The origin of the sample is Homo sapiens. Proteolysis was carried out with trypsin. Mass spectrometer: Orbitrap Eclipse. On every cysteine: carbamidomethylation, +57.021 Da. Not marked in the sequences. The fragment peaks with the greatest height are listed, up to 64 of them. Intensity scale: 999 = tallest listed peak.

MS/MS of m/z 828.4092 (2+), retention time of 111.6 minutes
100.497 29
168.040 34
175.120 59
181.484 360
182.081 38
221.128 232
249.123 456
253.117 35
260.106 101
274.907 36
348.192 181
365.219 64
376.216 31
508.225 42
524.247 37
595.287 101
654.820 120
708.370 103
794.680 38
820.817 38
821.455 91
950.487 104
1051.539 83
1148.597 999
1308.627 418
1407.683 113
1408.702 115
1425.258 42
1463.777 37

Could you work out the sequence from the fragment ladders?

With m/z 828.4092 and charge 2+, the precursor has a neutral mass of 1654.804 Da.

y ions: C-terminus first, starting mass water plus a proton (19.018):
y1 175.120: +156.102 = R
y ion 524.247: +349.127 = maybe W + Y; order not shown
y ion 595.287: +71.040 = A
y ion 708.370: +113.083 = L/I
y ion 821.455: +113.085 = L/I
y ion 950.487: +129.032 = E
y ion 1051.539: +101.052 = T
y ion 1148.597: +97.058 = P
y ion 1308.627: +160.030 = C(+57.02)
y ion 1407.683: +99.056 = V
What remains between the final y ion and the whole peptide (MH+)? 248.13 = maybe F + T; order not shown

b ladder (N-terminus first), start = proton (1.007):
b2 249.123: +248.116 = maybe F + T; order not shown
b3 348.192: +99.069 = V
b4 508.225: +160.033 = C(+57.02)

Putting the steps together: [248.116]VCPTELLA[349.127]R. This is not a full sequence. Mass does not tell L from I, so L stands for either.

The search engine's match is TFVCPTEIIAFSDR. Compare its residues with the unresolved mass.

The gap of 248.116 is TF, calculated 248.116.
The gap of 349.127 is FSD, calculated 349.127.
Its calculated mass is 1654.802 Da, and the precursor gives 1654.804.

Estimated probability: 0.99
Peak labels: y1 at 175.120, a2 at 221.128, b2 at 249.123, int VC at 260.106, b3 at 348.192, b4 at 508.225, y4 at 524.247, y5 at 595.287, y11^2+ at 654.820, y6 at 708.370, y7 at 821.455, y8 at 950.487, y9 at 1051.539, y10 at 1148.597, y11 at 1308.627, y12 at 1407.683